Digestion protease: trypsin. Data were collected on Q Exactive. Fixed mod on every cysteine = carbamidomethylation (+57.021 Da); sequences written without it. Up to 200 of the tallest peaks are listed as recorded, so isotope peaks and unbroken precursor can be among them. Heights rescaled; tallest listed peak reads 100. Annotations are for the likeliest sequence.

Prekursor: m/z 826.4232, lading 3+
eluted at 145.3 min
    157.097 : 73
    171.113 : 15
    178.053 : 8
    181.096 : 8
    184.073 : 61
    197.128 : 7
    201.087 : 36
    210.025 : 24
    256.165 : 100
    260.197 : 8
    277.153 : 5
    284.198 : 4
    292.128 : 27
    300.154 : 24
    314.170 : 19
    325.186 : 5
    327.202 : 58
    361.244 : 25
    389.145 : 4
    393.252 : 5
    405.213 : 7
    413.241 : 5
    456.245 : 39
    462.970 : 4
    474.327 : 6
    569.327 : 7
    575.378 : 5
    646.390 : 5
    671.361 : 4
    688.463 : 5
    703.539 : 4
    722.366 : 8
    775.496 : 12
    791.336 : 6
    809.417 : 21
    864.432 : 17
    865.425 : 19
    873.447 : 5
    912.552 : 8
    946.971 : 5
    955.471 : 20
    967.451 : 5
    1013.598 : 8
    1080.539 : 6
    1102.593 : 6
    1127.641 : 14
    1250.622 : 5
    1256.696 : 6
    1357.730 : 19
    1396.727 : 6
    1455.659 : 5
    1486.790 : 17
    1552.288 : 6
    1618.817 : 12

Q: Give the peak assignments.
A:
- y2, 260.197
- y3, 361.244
- y4, 474.327
- y5, 575.378
- y6, 688.463
- y7, 775.496
- y8, 912.552
- y9, 1013.598
- y10, 1127.641
- y12, 1357.730
- y14++, 809.417
- y15++, 873.447
- b1, 157.097
- b2, 256.165
- b3, 327.202
- b4, 456.245
- b5, 569.327
- y15-H2O++, 864.432
- internal VA, 171.113
- internal AE, 201.087
- internal LY, 277.153
- internal YQ, 292.128
- internal VAE, 300.154
- internal AEL, 314.170
- internal LYQ, 405.213
- internal VAEL, 413.241

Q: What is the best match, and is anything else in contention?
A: (carb)-LVAELYQMETENTHSLTLTLK (highly likely)

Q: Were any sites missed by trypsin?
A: It has none.

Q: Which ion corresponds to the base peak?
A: m/z 256.165 is assigned as b2, that is, the first 2 residues (LV), charge 1+.